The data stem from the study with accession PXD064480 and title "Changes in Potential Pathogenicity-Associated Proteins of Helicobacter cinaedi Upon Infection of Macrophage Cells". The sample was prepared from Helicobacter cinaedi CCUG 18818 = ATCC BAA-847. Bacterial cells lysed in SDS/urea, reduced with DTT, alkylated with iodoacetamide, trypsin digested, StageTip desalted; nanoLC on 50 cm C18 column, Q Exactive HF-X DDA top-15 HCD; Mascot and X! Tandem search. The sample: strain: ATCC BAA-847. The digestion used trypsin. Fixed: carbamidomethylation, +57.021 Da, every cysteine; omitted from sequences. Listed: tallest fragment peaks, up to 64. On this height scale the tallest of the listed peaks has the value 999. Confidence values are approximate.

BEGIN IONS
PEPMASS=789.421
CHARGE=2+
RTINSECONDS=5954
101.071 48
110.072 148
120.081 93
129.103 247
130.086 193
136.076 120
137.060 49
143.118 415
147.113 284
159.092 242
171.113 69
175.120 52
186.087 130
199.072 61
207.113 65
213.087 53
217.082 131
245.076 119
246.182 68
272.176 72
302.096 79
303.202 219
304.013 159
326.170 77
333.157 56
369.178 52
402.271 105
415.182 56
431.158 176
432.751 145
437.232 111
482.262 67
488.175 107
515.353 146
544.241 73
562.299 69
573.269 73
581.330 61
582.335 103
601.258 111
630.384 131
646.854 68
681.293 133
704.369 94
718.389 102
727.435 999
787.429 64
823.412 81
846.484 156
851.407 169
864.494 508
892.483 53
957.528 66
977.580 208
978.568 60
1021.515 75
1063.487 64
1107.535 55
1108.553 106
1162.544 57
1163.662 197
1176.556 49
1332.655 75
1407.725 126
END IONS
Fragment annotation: 147.113: y1 +K; 246.182: y2 +V; 303.202: y3 +G; 402.271: y4 +V; 515.353: y5 +I; 630.384: y6 +D; 727.435: y7 +P; 864.494: y8 +H; 432.751: y8++; 977.580: y9 +I; 1163.662: y10 +W; 582.335: y10++; 646.854: y11++ +E; 1407.725: y12 +N(deam); 704.369: y12++; 171.113: b2 +GI; 415.182: b4 +N(deam)E; 601.258: b5 +W; 851.407: b7 +IH; 1063.487: b9 +PD; 1176.556: b10 +I; 1332.655: b12 +VG; 129.103: y1-H2O; 130.086: y1-NH3; 846.484: y8-H2O; 143.118: a2; 573.269: a5; 823.412: a7; 213.087: PD internal; 217.082: N(deam)E-CO internal; 245.076: N(deam)E internal; 326.170: PDI internal; 431.158: N(deam)EW internal; 437.232: WIH internal; 482.262: PDIVG internal; 544.241: IN(deam)EW internal; 581.330: PDIVGV internal; 110.072: immonium H; 159.092: immonium W
Top candidate: GIN(deam)EWIHPDIVGVK - confident
Modified residues: deamidation on N3
Molecular formula: C73H112N18O21
Explained intensity: 76%
Cleavages seen: 12 of 13
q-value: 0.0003
From protein: HrgA protein (hrgA, A0AAI8MQ74)
Species: Helicobacter cinaedi
Precursor neutral mass: 1576.827 Da